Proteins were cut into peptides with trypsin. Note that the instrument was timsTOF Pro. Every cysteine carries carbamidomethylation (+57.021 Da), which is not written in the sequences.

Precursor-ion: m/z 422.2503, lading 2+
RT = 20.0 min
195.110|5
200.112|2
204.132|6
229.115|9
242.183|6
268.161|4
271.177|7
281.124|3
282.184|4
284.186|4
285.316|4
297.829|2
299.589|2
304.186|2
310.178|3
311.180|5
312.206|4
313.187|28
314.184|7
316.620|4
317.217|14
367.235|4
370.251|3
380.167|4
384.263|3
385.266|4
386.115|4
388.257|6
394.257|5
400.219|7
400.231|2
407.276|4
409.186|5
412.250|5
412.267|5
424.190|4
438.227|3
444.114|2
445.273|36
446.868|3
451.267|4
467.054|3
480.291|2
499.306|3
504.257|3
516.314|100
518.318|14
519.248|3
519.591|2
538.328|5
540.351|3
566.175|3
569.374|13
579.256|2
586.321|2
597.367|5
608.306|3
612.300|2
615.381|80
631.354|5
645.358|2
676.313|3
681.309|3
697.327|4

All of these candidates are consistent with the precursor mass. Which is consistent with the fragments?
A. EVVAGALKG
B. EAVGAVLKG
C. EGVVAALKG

A
b and y ions matched in the spectrum: 7 for A, 2 for B and 3 for C.

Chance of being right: 0.99
Fragment annotation:
204.132 y2
229.115 b2
242.183 internal LK
310.178 b3-H2O
313.187 internal AGAL
317.217 y3
388.257 y4
438.227 b5-H2O
445.273 y5
516.314 y6
615.381 y7